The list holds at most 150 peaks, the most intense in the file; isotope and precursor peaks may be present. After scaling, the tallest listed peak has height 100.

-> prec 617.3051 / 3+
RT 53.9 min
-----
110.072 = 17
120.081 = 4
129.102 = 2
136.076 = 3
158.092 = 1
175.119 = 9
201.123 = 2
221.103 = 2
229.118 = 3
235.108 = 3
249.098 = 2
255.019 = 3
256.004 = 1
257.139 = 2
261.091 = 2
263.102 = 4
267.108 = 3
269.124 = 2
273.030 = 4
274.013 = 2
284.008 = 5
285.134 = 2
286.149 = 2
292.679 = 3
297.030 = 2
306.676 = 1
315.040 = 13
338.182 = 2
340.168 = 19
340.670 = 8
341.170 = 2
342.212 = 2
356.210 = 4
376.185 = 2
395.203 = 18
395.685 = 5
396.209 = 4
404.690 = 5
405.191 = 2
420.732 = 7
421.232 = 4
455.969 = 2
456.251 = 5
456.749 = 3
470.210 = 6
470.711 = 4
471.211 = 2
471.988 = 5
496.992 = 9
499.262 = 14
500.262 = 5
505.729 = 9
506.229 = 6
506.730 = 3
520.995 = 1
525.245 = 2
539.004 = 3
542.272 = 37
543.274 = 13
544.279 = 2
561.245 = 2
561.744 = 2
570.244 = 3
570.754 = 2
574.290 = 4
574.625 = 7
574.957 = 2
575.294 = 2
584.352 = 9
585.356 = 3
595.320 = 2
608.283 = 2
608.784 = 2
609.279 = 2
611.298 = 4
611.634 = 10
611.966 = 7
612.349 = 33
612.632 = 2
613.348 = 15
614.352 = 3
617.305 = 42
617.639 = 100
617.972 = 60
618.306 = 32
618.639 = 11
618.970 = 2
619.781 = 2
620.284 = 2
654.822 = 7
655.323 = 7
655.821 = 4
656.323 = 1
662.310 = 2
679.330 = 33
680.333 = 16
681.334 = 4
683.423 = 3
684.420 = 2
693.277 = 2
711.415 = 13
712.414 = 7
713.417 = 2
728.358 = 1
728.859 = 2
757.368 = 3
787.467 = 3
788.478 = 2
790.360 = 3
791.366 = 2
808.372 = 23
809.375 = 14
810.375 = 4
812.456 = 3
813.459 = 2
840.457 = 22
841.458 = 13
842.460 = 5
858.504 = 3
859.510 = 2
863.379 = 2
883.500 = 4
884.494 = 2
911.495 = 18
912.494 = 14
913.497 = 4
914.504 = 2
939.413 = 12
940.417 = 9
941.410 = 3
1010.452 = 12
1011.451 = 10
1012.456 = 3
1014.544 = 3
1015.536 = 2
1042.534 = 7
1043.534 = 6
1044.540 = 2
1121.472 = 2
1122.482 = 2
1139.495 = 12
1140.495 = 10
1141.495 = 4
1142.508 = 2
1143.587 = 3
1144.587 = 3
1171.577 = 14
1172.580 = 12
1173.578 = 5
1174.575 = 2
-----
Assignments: 110.072 = imm. H | 120.081 = imm. F | 136.076 = imm. Y | 158.092 = y1-NH3 | 175.119 = y1 | 201.123 = internal-VE-CO | 229.118 = internal-VE | 249.098 = internal-EH-H2O | 257.139 = internal-HF-CO | 261.091 = internal-ME | 267.108 = internal-EH | 269.124 = b2-NH3 | 285.134 = internal-HF | 286.149 = b2 | 306.676 = b5^2+ | 338.182 = y2 | 340.168 = y5^2+ | 340.670 = y5^2+ 13C | 341.170 = y5^2+ 13C2 | 356.210 = b6^2+ | 395.203 = y3 | 395.685 = y6-H2O^2+ | 396.209 = y3 13C | 404.690 = y6^2+ | 405.191 = y6^2+ 13C | 420.732 = b7^2+ | 421.232 = b7^2+ 13C | 456.251 = b8^2+ | 456.749 = b8^2+ 13C | 470.210 = y7^2+ | 470.711 = y7^2+ 13C | 471.211 = y7^2+ 13C2 | 499.262 = b4 | 500.262 = b4 13C | 505.729 = y8^2+ | 506.229 = y8^2+ 13C | 506.730 = y8^2+ 13C2 | 525.245 = y4-NH3 | 542.272 = y4 | 543.274 = y4 13C | 544.279 = y4 13C2 | 561.245 = y9-H2O^2+ | 561.744 = y9-H2O^2+ 13C | 574.290 = y14^3+ | 574.625 = y14^3+ 13C | 574.957 = y14^3+ 13C2 | 575.294 = y14^3+ 13C3 | 584.352 = a5 | 585.356 = a5 13C | 595.320 = b5-NH3 | 611.298 = precursor-H2O^3+ | 611.634 = precursor-NH3^3+ | 611.966 = precursor-NH3^3+ 13C | 612.349 = b5 | 613.348 = b5 13C | 614.352 = b5 13C2 | 617.305 = precursor^3+ | 619.781 = y10^2+ | 620.284 = y10^2+ 13C | 654.822 = b11^2+ | 655.323 = b11^2+ 13C | 655.821 = b11^2+ 13C2 | 656.323 = b11^2+ 13C3 | 662.310 = y5-NH3 | 679.330 = y5 | 680.333 = y5 13C | 681.334 = y5 13C2 | 683.423 = a6 | 711.415 = b6 | 712.414 = b6 13C | 713.417 = b6 13C2 | 728.358 = b12^2+ | 728.859 = b12^2+ 13C | 790.360 = y6-H2O | 791.366 = y6-H2O 13C | 808.372 = y6 | 809.375 = y6 13C | 810.375 = y6 13C2 | 812.456 = a7 | 813.459 = a7 13C | 840.457 = b7 | 841.458 = b7 13C | 842.460 = b7 13C2 | 883.500 = a8 | 911.495 = b8 | 912.494 = b8 13C | 913.497 = b8 13C2 | 914.504 = b8 13C3 | 939.413 = y7 | 940.417 = y7 13C | 1010.452 = y8 | 1011.451 = y8 13C | 1012.456 = y8 13C2 | 1014.544 = a9 | 1042.534 = b9 | 1043.534 = b9 13C | 1044.540 = b9 13C2 | 1121.472 = y9-H2O | 1122.482 = y9-H2O 13C | 1139.495 = y9 | 1140.495 = y9 13C | 1141.495 = y9 13C2 | 1142.508 = y9 13C3 | 1143.587 = a10 | 1144.587 = a10 13C | 1171.577 = b10 | 1172.580 = b10 13C | 1173.578 = b10 13C2 | 1174.575 = b10 13C3
Leading candidate: ERVNIVEAMEHFGYR (confidence 99%)
Mass error: -0.3 ppm | Share of listed intensity explained: 71% | Bonds covered: 13 of 14

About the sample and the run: In terms of species, the sample is from Homo sapiens. Digestion enzyme: trypsin. Fragmented using HCD.